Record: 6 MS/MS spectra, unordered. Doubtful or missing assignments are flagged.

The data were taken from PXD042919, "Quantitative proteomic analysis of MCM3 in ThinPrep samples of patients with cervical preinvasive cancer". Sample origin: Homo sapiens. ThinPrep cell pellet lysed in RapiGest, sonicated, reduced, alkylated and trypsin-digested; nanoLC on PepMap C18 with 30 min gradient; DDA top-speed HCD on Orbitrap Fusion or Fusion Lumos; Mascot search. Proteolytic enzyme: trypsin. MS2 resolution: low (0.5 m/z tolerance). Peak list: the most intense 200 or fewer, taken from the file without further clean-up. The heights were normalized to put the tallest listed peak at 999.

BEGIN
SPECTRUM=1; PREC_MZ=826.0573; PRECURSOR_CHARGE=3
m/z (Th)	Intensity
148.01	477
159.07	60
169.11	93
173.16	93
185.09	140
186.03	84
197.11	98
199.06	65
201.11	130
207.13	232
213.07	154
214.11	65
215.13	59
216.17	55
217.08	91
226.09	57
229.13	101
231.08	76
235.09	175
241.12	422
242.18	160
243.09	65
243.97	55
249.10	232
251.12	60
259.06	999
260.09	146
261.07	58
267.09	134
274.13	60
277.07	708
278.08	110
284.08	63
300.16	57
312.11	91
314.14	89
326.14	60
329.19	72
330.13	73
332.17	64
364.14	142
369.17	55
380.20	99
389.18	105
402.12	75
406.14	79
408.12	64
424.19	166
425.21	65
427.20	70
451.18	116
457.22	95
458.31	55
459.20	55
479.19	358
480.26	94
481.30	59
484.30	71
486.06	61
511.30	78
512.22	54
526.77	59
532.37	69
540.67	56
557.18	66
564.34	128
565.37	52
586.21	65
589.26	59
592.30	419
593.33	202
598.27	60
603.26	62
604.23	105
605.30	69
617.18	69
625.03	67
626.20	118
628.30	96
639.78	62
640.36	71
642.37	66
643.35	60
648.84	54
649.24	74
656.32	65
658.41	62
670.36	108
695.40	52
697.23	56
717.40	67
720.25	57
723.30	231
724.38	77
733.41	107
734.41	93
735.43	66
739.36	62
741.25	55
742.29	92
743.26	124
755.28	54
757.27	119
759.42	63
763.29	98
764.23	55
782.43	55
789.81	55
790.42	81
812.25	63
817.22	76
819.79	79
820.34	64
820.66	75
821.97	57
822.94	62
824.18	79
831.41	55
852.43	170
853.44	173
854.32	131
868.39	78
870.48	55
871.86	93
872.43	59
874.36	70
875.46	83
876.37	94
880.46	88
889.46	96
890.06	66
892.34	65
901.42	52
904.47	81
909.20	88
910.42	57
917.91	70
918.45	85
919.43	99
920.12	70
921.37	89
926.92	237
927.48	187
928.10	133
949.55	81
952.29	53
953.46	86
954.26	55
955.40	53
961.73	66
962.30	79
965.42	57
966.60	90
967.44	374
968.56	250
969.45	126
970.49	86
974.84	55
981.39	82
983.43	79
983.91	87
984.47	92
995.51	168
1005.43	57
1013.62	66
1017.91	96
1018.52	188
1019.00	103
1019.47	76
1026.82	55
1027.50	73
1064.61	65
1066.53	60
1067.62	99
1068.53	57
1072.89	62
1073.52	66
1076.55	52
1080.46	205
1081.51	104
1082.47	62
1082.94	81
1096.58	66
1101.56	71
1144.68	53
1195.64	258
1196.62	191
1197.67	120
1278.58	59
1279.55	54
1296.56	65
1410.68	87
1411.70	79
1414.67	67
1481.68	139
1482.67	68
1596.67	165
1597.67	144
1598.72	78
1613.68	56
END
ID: VIEHIMEDLDTNADKQLSFEE, confident, 99%
Chemical formula: C106H166N26O40S; Precursor error: +1.0 ppm; Protein: Protein S100-A9 (S100A9, P06702); Protein positions: 58-78; Taxon: Homo sapiens; Cleavage: one end was not made by the enzyme
Assignments: 148.01 is y1, 185.09 is a2, 213.07 is b2, 259.06 is y2-H2O, 277.07 is y2, 314.14 is a3, 406.14 is y3-H2O, 424.19 is y3, 425.21 is y3+i, 451.18 is a4, 479.19 is b4, 480.26 is b4+i, 564.34 is a5, 592.30 is b5, 593.33 is b5+i, 598.27 is b10(2+), 723.30 is b6, 724.38 is b6+i, 852.43 is b7, 880.46 is y7, 926.92 is b16(2+), 967.44 is b8, 968.56 is b8+i, 983.91 is b17(2+), 995.51 is y8, 1017.91 is b18-H2O(2+), 1066.53 is y9, 1080.46 is b9, 1081.51 is b9+i, 1195.64 is b10, 1196.62 is b10+i, 1278.58 is b11-H2O, 1279.55 is b11-H2O+i, 1296.56 is b11, 1410.68 is b12, 1411.70 is b12+i, 1481.68 is b13, 1482.67 is b13+i, 1596.67 is b14, 1597.67 is b14+i

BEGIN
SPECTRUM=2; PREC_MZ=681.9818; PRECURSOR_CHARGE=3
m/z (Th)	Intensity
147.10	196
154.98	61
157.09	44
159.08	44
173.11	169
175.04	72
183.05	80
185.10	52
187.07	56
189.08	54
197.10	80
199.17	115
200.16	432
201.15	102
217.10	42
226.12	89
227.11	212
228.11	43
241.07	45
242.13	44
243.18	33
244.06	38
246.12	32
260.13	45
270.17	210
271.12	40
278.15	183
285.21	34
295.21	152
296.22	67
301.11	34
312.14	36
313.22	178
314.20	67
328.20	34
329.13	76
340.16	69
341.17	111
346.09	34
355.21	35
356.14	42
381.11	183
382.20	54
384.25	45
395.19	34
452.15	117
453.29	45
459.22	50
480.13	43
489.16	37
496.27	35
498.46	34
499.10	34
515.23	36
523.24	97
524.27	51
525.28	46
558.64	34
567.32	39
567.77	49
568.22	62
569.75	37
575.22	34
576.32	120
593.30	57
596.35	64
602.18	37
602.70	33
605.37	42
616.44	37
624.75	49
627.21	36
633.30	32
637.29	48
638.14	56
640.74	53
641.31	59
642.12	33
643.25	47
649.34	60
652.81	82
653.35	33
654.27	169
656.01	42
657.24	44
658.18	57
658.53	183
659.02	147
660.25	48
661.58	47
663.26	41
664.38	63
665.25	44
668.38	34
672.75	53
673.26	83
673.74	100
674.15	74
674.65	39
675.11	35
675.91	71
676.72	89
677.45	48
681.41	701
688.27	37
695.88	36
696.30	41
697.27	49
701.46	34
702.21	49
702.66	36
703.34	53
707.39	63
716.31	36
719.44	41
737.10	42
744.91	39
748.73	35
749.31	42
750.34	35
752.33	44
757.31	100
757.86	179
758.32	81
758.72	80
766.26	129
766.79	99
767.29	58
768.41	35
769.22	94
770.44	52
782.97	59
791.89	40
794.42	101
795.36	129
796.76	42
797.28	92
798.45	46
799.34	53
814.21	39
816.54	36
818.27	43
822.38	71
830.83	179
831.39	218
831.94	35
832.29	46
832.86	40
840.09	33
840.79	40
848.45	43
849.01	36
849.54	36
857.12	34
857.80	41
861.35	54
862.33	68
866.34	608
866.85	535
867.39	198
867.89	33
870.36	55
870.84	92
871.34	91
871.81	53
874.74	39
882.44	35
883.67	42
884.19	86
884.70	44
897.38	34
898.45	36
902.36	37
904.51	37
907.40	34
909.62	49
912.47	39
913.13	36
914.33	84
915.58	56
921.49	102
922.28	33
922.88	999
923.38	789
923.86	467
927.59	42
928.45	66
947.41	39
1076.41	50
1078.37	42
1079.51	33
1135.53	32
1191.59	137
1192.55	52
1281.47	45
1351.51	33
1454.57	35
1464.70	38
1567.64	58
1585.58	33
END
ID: AKLAEQAERYDDMAACMK, confident, 99%
Chemical formula: C84H138N24O29S3; Precursor error: +0.6 ppm; Protein: 14-3-3 protein zeta/delta (YWHAZ, P63104); Protein positions: 10-27; Taxon: Homo sapiens
Assignments: 147.10 is y1, 200.16 is b2, 278.15 is y2, 285.21 is a3, 295.21 is b3-H2O, 313.22 is b3, 381.11 is y3, 382.20 is y3+i, 384.25 is b4, 452.15 is y4, 453.29 is y4+i, 523.24 is y5, 641.31 is b6, 654.27 is y6, 658.53 is y17(3+) or y11-NH3(2+), 757.31 is y13-H2O(2+), 766.26 is y13(2+), 769.22 is y7, 797.28 is b14(2+), 830.83 is y14(2+), 866.34 is y15(2+), 884.19 is b16(2+) or y8, 922.88 is y16(2+)

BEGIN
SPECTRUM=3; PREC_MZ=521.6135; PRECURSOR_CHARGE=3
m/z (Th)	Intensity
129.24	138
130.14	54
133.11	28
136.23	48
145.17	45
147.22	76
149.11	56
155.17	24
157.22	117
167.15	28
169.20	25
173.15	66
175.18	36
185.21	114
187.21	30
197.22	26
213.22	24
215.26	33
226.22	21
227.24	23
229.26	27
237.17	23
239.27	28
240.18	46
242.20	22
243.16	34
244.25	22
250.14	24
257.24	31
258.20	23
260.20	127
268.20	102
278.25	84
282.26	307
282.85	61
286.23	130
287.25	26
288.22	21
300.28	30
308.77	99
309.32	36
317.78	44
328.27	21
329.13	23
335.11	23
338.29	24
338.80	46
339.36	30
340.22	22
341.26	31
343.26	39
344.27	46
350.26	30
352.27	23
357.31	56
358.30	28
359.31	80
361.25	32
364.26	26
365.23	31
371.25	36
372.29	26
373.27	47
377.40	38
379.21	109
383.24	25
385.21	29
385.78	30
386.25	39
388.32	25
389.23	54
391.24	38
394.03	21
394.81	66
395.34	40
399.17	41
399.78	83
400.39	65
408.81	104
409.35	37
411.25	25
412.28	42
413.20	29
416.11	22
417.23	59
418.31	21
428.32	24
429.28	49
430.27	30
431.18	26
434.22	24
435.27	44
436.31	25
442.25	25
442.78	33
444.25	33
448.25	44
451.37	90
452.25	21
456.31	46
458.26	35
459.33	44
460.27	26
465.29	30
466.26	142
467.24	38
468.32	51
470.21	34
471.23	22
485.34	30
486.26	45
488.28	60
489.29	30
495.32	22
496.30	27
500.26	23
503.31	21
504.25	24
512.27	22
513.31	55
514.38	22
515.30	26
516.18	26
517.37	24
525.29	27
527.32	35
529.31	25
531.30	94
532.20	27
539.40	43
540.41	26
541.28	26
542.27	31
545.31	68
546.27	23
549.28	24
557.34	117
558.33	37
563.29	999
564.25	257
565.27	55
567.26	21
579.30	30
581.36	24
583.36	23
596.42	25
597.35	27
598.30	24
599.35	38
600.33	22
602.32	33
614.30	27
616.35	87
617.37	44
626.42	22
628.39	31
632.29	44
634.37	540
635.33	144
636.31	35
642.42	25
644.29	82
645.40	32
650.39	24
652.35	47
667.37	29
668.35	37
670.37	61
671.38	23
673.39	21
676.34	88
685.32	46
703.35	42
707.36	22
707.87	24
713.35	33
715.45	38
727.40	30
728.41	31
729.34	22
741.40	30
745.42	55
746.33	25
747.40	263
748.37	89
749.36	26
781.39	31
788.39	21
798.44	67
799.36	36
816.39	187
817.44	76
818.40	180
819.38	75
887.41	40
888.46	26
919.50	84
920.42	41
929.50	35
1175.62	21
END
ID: MQKE[Methyl]ITALAPSTMK, leaning, 80%; alternatively MQK[Methyl]EITALAPSTMK, doubtful, 10%
Assignments (top candidate): 147.22 is y1, 260.20 is b2 or y2-H2O, 278.25 is y2, 282.26 is y5(2+), 379.21 is y3, 399.78 is b7-H2O(2+), 408.81 is b7(2+), 451.37 is y9-H2O(2+), 466.26 is y4, 467.24 is y4+i, 531.30 is b4, 532.20 is b4+i, 563.29 is y5, 564.25 is y5+i, 616.35 is y6-H2O or a5, 634.37 is y6, 635.33 is y6+i, 644.29 is b5, 645.40 is b5+i, 745.42 is b6, 746.33 is b6+i, 747.40 is y7, 748.37 is y7+i, 816.39 is b7, 817.44 is b7+i, 818.40 is y8, 819.38 is y8+i, 919.50 is y9, 920.42 is y9+i, 929.50 is b8, 1175.62 is y11

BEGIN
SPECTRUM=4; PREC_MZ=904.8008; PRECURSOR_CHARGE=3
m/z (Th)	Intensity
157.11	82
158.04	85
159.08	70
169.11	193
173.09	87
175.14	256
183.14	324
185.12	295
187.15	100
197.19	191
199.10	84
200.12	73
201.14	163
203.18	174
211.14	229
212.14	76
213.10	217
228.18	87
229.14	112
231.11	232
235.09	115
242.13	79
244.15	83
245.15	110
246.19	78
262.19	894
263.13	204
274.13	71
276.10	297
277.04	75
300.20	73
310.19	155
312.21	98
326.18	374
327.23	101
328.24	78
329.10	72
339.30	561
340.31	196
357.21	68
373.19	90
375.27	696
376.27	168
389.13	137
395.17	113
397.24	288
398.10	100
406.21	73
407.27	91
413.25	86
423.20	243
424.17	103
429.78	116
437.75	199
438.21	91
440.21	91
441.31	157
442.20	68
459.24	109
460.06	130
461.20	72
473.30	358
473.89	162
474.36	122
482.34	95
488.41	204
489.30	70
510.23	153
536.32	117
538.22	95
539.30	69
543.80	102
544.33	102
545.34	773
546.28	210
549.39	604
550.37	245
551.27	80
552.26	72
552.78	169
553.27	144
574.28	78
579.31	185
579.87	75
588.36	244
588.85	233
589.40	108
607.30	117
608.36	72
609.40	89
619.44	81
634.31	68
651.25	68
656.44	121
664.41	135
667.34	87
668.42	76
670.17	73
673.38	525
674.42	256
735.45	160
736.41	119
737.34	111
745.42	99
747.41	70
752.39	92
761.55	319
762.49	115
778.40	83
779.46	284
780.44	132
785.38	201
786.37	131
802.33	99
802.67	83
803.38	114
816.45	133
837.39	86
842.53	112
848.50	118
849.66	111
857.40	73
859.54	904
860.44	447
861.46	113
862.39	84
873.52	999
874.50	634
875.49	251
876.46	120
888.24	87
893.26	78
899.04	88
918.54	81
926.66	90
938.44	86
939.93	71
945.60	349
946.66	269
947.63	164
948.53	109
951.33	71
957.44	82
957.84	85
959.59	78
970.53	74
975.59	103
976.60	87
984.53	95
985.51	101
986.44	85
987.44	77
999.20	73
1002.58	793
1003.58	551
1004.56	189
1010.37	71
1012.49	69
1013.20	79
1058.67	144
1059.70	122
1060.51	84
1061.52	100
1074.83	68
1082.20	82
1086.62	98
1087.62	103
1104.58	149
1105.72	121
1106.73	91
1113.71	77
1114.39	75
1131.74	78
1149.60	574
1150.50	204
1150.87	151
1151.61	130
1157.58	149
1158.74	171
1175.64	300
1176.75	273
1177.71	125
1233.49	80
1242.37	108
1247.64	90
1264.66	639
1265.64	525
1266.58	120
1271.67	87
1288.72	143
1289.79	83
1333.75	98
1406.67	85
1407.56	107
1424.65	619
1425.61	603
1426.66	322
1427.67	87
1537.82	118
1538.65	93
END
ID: ETPLKPIPVEALC[Carbamidomethyl]DFEGE[Methyl]QGLISR, leaning, 65%; alternatively ETPLKPIPVEALC[Carbamidomethyl]DFE[Methyl]GEQGLISR, doubtful, 20%
Protein: Periplakin (PPL, O60437); Protein positions: 396-419; Taxon: Homo sapiens
Assignments (top candidate): 157.11 is y1-H2O, 175.14 is y1, 213.10 is b2-H2O, 231.11 is b2, 244.15 is y2-H2O, 245.15 is y2-NH3 or y4(2+), 262.19 is y2, 300.20 is a3, 310.19 is b3-H2O, 357.21 is y3-H2O, 375.27 is y3, 376.27 is y3+i, 423.20 is b4-H2O, 441.31 is b4, 488.41 is y4 or b9(2+), 545.34 is y5, 546.28 is y5+i, 588.36 is b11(2+), 656.44 is y6-NH3, 673.38 is y6, 674.42 is y6+i, 779.46 is b7, 780.44 is b7+i, 816.45 is y7, 859.54 is b8-NH3, 860.44 is b8-NH3+i, 873.52 is y8, 874.50 is y8+i, 975.59 is b9, 984.53 is y9-H2O, 985.51 is y9-NH3, 1002.58 is y9, 1003.58 is y9+i, 1086.62 is b10-H2O, 1087.62 is b10-NH3, 1149.60 is y10, 1150.50 is y10+i, 1175.64 is b11, 1176.75 is b11+i, 1247.64 is y11-NH3, 1264.66 is y11, 1265.64 is y11+i, 1288.72 is b12, 1289.79 is b12+i, 1424.65 is y12, 1425.61 is y12+i, 1537.82 is y13, 1538.65 is y13+i

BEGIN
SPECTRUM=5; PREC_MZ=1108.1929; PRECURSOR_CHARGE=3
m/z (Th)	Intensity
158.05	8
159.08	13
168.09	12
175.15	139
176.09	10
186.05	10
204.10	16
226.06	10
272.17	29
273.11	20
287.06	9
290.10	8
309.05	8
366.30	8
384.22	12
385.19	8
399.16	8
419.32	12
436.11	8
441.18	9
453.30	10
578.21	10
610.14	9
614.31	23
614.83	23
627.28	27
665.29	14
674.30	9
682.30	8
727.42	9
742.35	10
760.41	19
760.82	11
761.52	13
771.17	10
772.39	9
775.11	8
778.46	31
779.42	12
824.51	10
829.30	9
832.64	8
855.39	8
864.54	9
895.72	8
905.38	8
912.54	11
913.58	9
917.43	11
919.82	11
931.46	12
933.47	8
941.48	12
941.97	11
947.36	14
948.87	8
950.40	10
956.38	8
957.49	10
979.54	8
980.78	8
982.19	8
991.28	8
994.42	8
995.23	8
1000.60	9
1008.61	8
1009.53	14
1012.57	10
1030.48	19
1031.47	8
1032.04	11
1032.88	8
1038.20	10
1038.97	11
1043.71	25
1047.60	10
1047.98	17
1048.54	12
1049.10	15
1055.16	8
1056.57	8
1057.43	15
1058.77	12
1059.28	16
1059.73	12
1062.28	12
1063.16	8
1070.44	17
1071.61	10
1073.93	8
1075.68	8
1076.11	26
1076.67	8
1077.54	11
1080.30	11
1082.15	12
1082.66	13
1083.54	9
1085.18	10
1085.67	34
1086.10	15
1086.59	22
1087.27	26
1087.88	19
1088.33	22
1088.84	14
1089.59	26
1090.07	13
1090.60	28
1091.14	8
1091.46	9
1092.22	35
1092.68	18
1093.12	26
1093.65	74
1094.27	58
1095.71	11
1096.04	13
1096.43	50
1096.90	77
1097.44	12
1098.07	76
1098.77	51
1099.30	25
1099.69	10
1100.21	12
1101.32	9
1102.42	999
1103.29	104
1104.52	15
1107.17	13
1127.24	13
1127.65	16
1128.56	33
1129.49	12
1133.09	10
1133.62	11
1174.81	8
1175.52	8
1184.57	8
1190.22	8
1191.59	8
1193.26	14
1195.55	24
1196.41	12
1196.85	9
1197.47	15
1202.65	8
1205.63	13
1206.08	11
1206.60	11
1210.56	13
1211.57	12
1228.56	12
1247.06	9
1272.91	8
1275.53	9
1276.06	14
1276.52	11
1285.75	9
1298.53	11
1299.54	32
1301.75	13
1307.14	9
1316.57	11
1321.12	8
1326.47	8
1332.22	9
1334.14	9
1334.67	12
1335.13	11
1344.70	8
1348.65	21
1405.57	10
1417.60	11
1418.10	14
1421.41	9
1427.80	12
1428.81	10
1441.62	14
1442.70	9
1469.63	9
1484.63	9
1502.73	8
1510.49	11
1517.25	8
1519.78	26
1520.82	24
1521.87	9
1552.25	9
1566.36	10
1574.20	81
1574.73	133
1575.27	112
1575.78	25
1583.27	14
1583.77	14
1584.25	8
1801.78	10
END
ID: QSQQGSRGQNRPGVQTQGQATGSAWVSSYDR as its M+1 isotope, doubtful, 25%; alternatively QSQQGSRGQNRPGVQ[Deamidated]TQGQATGSAWVSSYDR, doubtful, 20%; alternatively QSQQGSRGQNRPGVQTQ[Deamidated]GQATGSAWVSSYDR, doubtful, 20%; alternatively QSQQGSRGQNRPGVQTQGQ[Deamidated]ATGSAWVSSYDR, doubtful, 5%; alternatively another sequence or form, doubtful, 30%
Assignments (top candidate): 175.15 is y1, 272.17 is y2-H2O, 614.31 is b11(2+), 627.28 is y5, 1299.54 is y12, 1348.65 is b26(2+), 1574.73 is b30(2+)

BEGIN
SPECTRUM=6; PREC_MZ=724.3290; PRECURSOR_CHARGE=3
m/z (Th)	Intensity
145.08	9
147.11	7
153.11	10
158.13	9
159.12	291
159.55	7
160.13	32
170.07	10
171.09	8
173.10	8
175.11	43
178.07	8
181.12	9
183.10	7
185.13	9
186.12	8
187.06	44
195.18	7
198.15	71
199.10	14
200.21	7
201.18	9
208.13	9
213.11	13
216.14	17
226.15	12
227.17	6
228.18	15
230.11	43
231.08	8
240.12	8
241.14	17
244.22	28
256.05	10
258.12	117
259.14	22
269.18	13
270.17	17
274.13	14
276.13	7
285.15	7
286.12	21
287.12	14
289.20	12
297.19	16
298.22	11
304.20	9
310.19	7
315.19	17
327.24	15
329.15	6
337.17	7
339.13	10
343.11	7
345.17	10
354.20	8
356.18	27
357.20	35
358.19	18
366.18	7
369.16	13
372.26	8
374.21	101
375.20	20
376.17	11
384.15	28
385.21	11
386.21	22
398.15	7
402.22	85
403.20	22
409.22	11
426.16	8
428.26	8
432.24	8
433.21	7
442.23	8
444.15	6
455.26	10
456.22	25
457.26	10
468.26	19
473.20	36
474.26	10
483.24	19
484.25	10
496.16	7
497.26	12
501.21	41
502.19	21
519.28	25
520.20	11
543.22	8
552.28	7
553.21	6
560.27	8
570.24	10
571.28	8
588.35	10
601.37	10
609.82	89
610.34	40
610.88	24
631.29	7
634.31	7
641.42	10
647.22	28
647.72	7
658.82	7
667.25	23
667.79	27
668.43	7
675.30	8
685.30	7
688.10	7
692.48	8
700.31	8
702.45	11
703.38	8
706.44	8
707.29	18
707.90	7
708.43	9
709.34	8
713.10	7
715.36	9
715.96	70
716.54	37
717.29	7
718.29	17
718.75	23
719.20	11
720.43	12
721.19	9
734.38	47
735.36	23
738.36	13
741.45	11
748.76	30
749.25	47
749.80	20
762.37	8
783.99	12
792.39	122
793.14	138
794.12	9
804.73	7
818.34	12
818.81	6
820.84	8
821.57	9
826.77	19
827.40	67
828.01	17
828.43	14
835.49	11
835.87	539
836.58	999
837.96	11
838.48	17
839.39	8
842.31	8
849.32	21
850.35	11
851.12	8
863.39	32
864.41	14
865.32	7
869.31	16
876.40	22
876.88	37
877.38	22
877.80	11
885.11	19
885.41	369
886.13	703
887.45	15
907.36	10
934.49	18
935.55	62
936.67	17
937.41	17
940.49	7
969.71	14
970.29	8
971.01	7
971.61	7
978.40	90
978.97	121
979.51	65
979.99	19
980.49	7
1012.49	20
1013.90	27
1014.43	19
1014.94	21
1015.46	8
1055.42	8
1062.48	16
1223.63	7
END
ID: GSAWVSSYDRQAESQSQER, confident, 99%
Chemical formula: C89H135N29O35; Precursor error: -1.1 ppm; Protein: Cornulin (CRNN, Q9UBG3); Protein positions: 160-178; Taxon: Homo sapiens; Cleavage: one end was not made by the enzyme
Assignments: 159.12 is Imm-W, 175.11 is y1, 198.15 is b3-H2O, 286.12 is y2-H2O, 374.21 is a4, 384.15 is b4-H2O, 402.22 is b4, 403.20 is b4+i, 519.28 is y4, 520.20 is y4+i, 609.82 is y10(2+), 667.25 is y11(2+), 734.38 is y6, 735.36 is y6+i, 748.76 is y12(2+), 792.39 is y13(2+), 835.87 is y14(2+), 863.39 is y7, 864.41 is y7+i, 885.41 is y15(2+), 978.40 is y16(2+), 1013.90 is y17(2+)